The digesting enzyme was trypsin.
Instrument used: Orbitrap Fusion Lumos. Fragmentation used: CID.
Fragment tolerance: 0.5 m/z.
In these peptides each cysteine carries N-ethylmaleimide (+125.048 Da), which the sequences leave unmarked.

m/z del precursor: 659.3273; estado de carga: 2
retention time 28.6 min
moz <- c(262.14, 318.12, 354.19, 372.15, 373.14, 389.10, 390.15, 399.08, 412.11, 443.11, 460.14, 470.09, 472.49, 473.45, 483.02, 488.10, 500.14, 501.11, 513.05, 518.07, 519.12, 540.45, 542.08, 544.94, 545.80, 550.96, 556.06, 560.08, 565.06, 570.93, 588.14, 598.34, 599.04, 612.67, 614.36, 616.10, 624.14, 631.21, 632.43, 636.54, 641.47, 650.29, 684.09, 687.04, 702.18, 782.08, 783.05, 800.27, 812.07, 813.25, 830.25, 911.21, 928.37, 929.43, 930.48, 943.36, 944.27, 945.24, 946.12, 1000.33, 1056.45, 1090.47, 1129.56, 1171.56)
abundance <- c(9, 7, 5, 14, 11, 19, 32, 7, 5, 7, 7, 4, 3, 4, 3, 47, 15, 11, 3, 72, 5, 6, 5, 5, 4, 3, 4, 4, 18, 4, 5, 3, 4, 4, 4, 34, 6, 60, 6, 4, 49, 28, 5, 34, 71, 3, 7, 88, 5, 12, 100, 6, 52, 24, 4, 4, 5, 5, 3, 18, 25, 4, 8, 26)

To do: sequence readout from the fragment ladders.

Given a precursor m/z of 659.3273 and a charge of 2+, the neutral mass equals 1316.640 Da.

In the y series, reading runs from the C-terminus and begins at water plus a proton (19.018):
y2 262.14: +243.12 = possibly D + K/Q, or E + N, or G + W, or R + S (order not shown)
y3 390.15: +128.01 = K/Q
y4 518.07: +127.92 = K/Q
y5 631.21: +113.14 = L/I
y6 702.18: +70.97 = A
y7 830.25: +128.07 = K/Q
y9 1000.33: +170.08 = possibly A + V, or G + L/I (order not shown)
y10 1129.56: +129.23 = E
How far from the last y ion to MH+? 188.09 = possibly G + M, or S + T (order not shown)

Series: b; read from: N-terminus; start: a proton (1.007):
b 318.12: +317.11 = possibly M + W (order not shown)
b 389.10: +70.98 = A
b 488.10: +99.00 = V
b 616.10: +128.00 = K/Q
b 687.04: +70.94 = A
b 800.27: +113.23 = L/I
b 928.37: +128.10 = K/Q
b 1056.45: +128.08 = K/Q
b 1171.56: +115.11 = D
How far from the last b ion to MH+ minus water? 128.08 = K/Q

From these steps alone: [188.09 Da]EAV(K/Q)AL(K/Q)(K/Q)D(K/Q). Leu and Ile weigh the same, so both are written L.

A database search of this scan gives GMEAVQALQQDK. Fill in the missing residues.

188.09 = GM (calculated 188.062)
Calculated mass 1316.639 Da; observed 1316.640 Da.

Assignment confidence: 99%
Peak identities:
- y7, 830.25
- b8, 800.27
- y4, 518.07
- y6, 702.18
- y5, 631.21
- b9, 928.37
- b5, 488.10
- b7, 687.04
- b6, 616.10
- y3, 390.15
- p-H2O++, 650.29
- b11, 1171.56
- b10, 1056.45
- b4, 389.10
- y9, 1000.33
- y10++, 565.06
- y4-H2O, 500.14
- y3-H2O, 372.15
- y7-NH3, 813.25
- y2, 262.14
- y10, 1129.56
- b3, 318.12
- a5, 460.14
- y4 M+1, 519.12
- a6, 588.14
- b5-H2O, 470.09
- b6-NH3, 599.04